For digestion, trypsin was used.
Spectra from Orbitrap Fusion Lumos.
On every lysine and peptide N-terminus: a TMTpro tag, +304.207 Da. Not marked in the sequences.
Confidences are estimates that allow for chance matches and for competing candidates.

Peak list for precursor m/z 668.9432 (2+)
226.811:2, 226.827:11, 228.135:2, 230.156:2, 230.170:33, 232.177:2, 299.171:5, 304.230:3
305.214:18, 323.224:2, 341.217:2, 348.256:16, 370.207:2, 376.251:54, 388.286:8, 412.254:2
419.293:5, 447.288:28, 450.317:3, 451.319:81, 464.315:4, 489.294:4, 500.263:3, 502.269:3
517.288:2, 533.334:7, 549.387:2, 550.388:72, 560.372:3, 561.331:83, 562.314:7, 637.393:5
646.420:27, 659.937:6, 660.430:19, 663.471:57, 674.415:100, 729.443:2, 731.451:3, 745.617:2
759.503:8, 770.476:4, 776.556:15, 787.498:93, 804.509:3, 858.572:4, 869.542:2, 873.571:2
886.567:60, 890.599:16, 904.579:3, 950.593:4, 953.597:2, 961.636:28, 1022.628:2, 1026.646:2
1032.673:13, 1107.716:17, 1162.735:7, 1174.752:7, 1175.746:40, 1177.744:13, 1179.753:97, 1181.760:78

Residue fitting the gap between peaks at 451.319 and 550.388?
The residue mass of valine (V) is 99.068, which matches the gap of 99.069.

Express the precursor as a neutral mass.
Take the m/z, subtract 1.00728, multiply what remains by 2, and you get 1335.872 Da.

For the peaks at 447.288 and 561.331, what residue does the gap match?
Measured gap 114.043 versus residue mass 114.043: a match to asparagine (N).

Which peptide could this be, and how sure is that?
AANIIVK (very high, 99%)

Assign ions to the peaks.
674.415: b4; 787.498: b5; 561.331: b3; 451.319: y1; 550.388: y2; 886.567: b6; 663.471: y3; 376.251: b1; 961.636: y6; 447.288: b2; 646.420: a4; 660.430: precursor-NH3^2; 305.214: intact tag; 890.599: y5; 348.256: a1; 776.556: y4; 759.503: a5; 533.334: a3; 659.937: precursor-H2O^2; 299.171: int(ANI); 419.293: a2; 858.572: a6; 770.476: b5-NH3; 412.254: int(ANII); 869.542: b6-NH3; 228.135: int(NI); 873.571: y5-NH3; 341.217: int(NII)

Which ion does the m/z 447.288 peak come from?
Ion: b2. m/z: 447.288. Corresponds to the first 2 residues (AA), charge 1+.

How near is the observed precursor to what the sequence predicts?
m/z (calc) = 668.9440; error = -1.2 ppm.

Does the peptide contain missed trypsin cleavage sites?
None were missed.